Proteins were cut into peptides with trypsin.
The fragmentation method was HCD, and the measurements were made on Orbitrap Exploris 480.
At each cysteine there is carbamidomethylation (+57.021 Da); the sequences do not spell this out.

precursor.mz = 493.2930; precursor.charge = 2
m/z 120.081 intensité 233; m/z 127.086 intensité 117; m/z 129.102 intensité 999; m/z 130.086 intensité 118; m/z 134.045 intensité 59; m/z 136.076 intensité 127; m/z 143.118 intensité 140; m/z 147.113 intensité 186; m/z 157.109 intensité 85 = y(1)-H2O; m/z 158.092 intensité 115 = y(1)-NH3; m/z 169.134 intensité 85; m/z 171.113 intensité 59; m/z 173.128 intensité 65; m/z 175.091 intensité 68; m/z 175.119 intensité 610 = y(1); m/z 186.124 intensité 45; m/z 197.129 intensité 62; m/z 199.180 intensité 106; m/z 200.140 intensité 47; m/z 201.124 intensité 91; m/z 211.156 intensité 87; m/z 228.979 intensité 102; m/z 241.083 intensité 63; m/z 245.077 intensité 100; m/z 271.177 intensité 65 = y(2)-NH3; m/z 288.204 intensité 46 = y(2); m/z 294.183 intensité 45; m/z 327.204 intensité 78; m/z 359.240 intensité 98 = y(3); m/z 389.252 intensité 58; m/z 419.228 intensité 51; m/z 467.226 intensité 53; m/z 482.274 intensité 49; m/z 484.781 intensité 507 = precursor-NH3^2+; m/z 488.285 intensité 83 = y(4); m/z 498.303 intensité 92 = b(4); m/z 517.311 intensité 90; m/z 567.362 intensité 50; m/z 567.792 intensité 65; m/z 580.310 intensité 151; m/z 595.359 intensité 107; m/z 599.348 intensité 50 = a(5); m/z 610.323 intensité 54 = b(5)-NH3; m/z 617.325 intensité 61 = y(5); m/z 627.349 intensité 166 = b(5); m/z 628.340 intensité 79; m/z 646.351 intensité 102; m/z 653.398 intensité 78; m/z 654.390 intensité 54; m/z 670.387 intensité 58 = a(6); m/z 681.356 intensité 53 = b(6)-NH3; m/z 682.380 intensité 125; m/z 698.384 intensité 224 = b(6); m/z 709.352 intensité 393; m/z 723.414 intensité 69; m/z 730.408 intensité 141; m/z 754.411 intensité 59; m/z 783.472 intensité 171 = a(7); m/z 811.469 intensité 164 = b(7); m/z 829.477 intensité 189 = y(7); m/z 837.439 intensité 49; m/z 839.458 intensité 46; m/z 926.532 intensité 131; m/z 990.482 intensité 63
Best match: RIVEEALR
Match confidence: 0.99
Mods: none; Chemical formula: C42H76N14O13; Intensity explained: 36%; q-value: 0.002